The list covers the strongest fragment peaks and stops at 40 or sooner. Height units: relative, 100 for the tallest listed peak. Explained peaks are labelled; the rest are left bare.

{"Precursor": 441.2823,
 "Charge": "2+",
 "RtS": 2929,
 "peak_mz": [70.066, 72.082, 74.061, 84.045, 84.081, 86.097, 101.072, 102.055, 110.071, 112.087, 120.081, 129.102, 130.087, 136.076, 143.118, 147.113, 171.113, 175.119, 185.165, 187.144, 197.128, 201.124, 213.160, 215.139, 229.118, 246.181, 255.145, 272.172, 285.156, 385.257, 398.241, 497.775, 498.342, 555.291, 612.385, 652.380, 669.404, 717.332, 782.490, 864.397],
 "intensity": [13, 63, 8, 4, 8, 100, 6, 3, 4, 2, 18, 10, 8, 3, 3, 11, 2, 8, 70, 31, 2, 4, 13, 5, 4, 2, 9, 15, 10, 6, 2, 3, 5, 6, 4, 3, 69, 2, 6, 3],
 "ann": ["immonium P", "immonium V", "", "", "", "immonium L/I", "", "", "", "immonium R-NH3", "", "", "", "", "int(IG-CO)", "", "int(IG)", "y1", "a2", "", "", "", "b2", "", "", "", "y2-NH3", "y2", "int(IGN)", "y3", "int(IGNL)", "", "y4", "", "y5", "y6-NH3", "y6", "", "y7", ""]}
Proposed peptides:
1. VIGNLIPR: 99%
Intensity explained: 74% | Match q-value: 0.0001 | Precursor neutral mass: 880.550 Da | Order not fixed by the main ion series: none

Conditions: This one is from Myxococcus xanthus DK 1622. Conditions of this sample: strain: DK1622 derivative. The enzyme used for digestion was trypsin. Run on Q Exactive.